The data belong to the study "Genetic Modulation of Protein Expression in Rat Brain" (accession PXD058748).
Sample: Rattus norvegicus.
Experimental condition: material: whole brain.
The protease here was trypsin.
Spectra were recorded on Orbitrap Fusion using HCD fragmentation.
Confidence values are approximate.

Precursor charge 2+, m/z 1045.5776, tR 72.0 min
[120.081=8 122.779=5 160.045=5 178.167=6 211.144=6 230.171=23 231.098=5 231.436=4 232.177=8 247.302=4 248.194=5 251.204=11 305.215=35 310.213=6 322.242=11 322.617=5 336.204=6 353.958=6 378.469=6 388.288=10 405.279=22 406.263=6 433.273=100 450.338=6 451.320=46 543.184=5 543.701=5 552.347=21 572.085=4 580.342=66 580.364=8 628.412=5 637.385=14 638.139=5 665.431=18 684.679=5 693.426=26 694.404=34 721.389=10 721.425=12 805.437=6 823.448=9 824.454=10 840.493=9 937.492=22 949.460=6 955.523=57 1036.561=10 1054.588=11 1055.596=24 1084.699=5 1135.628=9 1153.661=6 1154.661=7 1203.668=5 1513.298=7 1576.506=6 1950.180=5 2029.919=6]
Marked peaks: y1 at 451.320; y2 at 580.364; y3 at 637.385; y4 at 694.404; y5 at 823.448; y6 at 937.492; y7 at 1036.561; y8 at 1135.628; b1 at 433.273; b2 at 580.342; b3 at 693.426; b4 at 840.493; b5 at 955.523; b6 at 1054.588; b7 at 1153.661; y5-H2O at 805.437; a1 at 405.279; a2 at 552.347; a3 at 665.431; immonium F at 120.081; tag ion at 305.215; b7 M+1 at 1154.661
ID: [TMTpro]-QFIFDVVNEGGEK[TMTpro] (high, 99%)
Modified residues: a TMTpro tag on the N-terminus and a TMTpro tag on K13; Chemical formula: C83[13C]14H150N18[15N]4O28; Theoretical neutral mass: 2089.1341 Da; Precursor mass error: +3.1 ppm; Matched intensity: 66%; Protein match: Ryanodine receptor 2 (Ryr2, B0LPN4); Position in protein: 4159-4171; Taxon: Rattus norvegicus; Neutral mass: 2089.141 Da